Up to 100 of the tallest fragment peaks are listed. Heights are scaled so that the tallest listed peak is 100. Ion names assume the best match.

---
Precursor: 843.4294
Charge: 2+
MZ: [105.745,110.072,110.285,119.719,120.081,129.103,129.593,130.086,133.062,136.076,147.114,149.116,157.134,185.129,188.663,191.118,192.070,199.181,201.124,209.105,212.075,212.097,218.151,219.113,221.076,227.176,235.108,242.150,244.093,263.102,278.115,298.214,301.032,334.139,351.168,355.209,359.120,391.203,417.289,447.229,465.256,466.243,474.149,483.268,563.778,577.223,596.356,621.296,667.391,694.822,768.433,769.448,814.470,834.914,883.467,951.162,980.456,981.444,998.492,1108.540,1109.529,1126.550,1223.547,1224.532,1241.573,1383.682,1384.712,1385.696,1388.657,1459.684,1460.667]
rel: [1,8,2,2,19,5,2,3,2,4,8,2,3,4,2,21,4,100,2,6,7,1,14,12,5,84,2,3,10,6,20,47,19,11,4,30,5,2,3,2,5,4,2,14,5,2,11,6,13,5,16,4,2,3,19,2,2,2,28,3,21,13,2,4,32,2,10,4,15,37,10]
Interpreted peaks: 110.072 (imm(H)); 120.081 (imm(F)); 129.103 (y1-H2O); 130.086 (y1-NH3); 147.114 (y1); 157.134 (internal IA-CO); 185.129 (internal IA); 191.118 (internal AF-CO); 199.181 (a2); 201.124 (y2-NH3); 209.105 (internal HA); 218.151 (y2); 219.113 (internal AF); 227.176 (b2); 235.108 (internal FD-CO); 242.150 (internal LQ); 244.093 (internal DQ); 263.102 (internal FD); 298.214 (b3); 334.139 (internal AFD); 355.209 (y3); 359.120 (internal DQD); 465.256 (y4-H2O); 466.243 (y4-NH3); 474.149 (internal DQDD); 483.268 (y4); 563.778 (y10²⁺); 596.356 (y5); 621.296 (y11²⁺); 667.391 (y6); 694.822 (y12²⁺); 768.433 (y7); 834.914 (precursor-NH3²⁺); 883.467 (y8); 998.492 (y9); 1108.540 (y10-H2O); 1109.529 (y10-NH3); 1126.550 (y10); 1241.573 (y11); 1388.657 (y12); 1459.684 (y13)
Interpretation: LIAFDQDDTALQHAK, confident, 99%
Molecular formula: C74H116N20O25
Calculated monoisotopic mass: 1684.8420 Da
Bond coverage: 13 of 14
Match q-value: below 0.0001
Species: Bacillus subtilis
Neutral mass: 1684.844 Da

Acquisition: Species: Bacillus subtilis subsp. subtilis str. 168. Experimental condition: strain: 168. Proteolysis was carried out with trypsin. Analysis was carried out on Q Exactive.